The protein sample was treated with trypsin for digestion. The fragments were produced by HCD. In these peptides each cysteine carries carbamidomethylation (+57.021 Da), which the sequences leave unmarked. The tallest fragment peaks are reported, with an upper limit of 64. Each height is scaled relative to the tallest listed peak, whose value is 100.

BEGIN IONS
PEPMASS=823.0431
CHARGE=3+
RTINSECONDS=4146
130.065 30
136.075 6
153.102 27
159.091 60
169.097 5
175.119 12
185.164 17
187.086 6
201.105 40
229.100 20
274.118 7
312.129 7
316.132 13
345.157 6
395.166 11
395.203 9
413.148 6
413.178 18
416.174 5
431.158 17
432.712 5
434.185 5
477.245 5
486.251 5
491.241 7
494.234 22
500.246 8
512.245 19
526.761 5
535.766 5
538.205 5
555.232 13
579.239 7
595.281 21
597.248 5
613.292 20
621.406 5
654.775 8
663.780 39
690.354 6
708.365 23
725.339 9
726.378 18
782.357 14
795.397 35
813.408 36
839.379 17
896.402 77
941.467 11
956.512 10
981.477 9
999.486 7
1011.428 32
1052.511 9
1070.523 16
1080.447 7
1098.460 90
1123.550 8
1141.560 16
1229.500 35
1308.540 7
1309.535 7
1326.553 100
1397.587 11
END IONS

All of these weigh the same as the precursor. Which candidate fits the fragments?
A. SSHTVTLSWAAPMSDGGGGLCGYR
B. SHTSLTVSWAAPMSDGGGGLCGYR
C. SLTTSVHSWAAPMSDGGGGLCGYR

Answer A: SSHTVTLSWAAPMSDGGGGLCGYR.

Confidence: firm
Annotation: 136.075 imm. Y | 159.091 imm. W | 169.097 int. AP | 175.119 y1 | 201.105 int. PM-CO | 229.100 int. PM | 274.118 int. SW | 312.129 b3 | 316.132 int. PMS | 345.157 int. SWA | 395.166 b4-H2O | 395.203 y3 | 413.178 b4 | 431.158 int. PMSD | 491.241 b9-H2O(2+) | 494.234 b5-H2O | 500.246 b9(2+) | 512.245 b5 | 526.761 b10-H2O(2+) | 535.766 b10(2+) | 538.205 y4-NH3 | 555.232 y4 | 595.281 b6-H2O | 613.292 b6 | 654.775 y13-H2O(2+) | 663.780 y13(2+) | 708.365 b7-H2O | 725.339 y6 | 726.378 b7 | 782.357 y7 | 795.397 b8-H2O | 813.408 b8 | 839.379 y8 | 896.402 y9 | 981.477 b9-H2O | 999.486 b9 | 1011.428 y10 | 1052.511 b10-H2O | 1070.523 b10 | 1080.447 y11-H2O | 1098.460 y11 | 1123.550 b11-H2O | 1141.560 b11 | 1229.500 y12 | 1308.540 y13-H2O | 1309.535 y13-NH3 | 1326.553 y13 | 1397.587 y14